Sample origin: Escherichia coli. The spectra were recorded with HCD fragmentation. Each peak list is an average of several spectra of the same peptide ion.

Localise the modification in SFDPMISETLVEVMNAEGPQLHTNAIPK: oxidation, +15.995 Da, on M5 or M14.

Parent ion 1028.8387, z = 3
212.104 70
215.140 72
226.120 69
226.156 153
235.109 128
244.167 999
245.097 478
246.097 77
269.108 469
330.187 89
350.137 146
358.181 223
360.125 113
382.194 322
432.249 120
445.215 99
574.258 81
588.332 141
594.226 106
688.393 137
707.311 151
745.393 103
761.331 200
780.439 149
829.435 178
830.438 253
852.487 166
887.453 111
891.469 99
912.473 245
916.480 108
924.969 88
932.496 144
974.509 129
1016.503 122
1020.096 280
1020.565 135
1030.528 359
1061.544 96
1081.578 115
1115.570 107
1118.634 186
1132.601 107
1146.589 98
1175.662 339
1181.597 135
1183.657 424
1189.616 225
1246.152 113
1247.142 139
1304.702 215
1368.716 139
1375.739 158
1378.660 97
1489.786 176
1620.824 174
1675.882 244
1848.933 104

Take b6 at 707.311, y22(2+) at 1189.616 and y15 at 1620.824: this evidence fits M5 and not M14. Modification site M5, peptide SFDPM[Oxidation]ISETLVEVMNAEGPQLHTNAIPK.

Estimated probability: 0.99
Peaks accounted for:
| m/z | ion |
|---|---|
| 244.167 | y2 |
| 780.439 | y7 |
| 1118.634 | y10 |
| 1175.662 | y11 |
| 588.332 | y11(2+) |
| 1304.702 | y12 |
| 1375.739 | y13 |
| 1489.786 | y14 |
| 745.393 | y14(2+) |
| 1620.824 | y15 |
| 1848.933 | y17 |
| 924.969 | y17(2+) |
| 974.509 | y18(2+) |
| 1081.578 | y20(2+) |
| 1189.616 | y22(2+) |
| 1246.152 | y23(2+) |
| 912.473 | y25(3+) |
| 235.109 | b2 |
| 350.137 | b3 |
| 594.226 | b5 |
| 707.311 | b6 |
| 226.156 | y2-18 |
| 215.140 | internal-TL |
| 226.120 | internal-PQ |
| 245.097 | internal-PM[Oxidation] |
| 246.097 | internal-MN |
| 358.181 | internal-PM[Oxidation]I |
| 360.125 | internal-DPM[Oxidation] |
| 445.215 | internal-PM[Oxidation]IS |
| 574.258 | internal-PM[Oxidation]ISE |